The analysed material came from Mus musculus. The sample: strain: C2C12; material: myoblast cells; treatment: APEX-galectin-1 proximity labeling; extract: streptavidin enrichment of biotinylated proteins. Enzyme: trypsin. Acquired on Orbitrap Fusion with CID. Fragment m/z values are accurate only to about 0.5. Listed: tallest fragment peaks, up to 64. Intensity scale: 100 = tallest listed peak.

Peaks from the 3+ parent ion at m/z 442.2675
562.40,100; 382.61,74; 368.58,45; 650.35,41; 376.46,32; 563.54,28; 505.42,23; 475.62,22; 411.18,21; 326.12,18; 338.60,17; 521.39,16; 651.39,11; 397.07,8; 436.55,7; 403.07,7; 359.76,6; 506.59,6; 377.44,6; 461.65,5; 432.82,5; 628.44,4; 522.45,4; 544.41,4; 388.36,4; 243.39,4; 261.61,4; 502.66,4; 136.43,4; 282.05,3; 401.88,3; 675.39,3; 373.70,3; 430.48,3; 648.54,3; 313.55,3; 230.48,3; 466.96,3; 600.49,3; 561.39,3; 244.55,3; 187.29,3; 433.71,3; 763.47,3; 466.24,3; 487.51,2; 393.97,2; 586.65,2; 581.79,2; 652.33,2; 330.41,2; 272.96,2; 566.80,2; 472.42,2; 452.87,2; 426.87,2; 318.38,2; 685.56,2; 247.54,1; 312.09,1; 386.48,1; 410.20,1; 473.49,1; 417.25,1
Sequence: YK(tmt)ELGEK(tmt) 98%
Elemental formula: C55[13C]8H103N11[15N]2O17 | Precursor mass error: +0.2 ppm | Taxon: Mus musculus | Precursor neutral mass: 1323.781 Da
Ions assigned:
562.40,100 y_3; 382.61,74 b_4^2; 368.58,45 unknown; 650.35,41 b_3; 376.46,32 y_1; 563.54,28 y_3 13C; 505.42,23 y_2; 475.62,22 b_6^2; 411.18,21 b_5^2; 326.12,18 b_3^2; 338.60,17 y_4^2; 521.39,16 b_2; 651.39,11 b_3 13C; 397.07,8 unknown; 436.55,7 unknown; 403.07,7 unknown; 359.76,6 unknown; 506.59,6 y_2 13C; 377.44,6 y_1 13C; 461.65,5 unknown; 432.82,5 unknown; 628.44,4 unknown; 522.45,4 b_2 13C; 544.41,4 y_3-H2O; 388.36,4 unknown; 243.39,4 unknown; 261.61,4 unknown; 502.66,4 unknown; 136.43,4 unknown; 282.05,3 unknown; 401.88,3 unknown; 675.39,3 y_4; 373.70,3 unknown; 430.48,3 unknown; 648.54,3 unknown; 313.55,3 unknown; 230.48,3 unknown; 466.96,3 unknown; 600.49,3 unknown; 561.39,3 unknown; 244.55,3 unknown; 187.29,3 unknown; 433.71,3 unknown; 763.47,3 b_4; 466.24,3 unknown; 487.51,2 unknown; 393.97,2 unknown; 586.65,2 unknown; 581.79,2 unknown; 652.33,2 unknown; 330.41,2 unknown; 272.96,2 unknown; 566.80,2 unknown; 472.42,2 unknown; 452.87,2 unknown; 426.87,2 unknown; 318.38,2 unknown; 685.56,2 unknown; 247.54,1 unknown; 312.09,1 unknown; 386.48,1 unknown; 410.20,1 unknown; 473.49,1 unknown; 417.25,1 unknown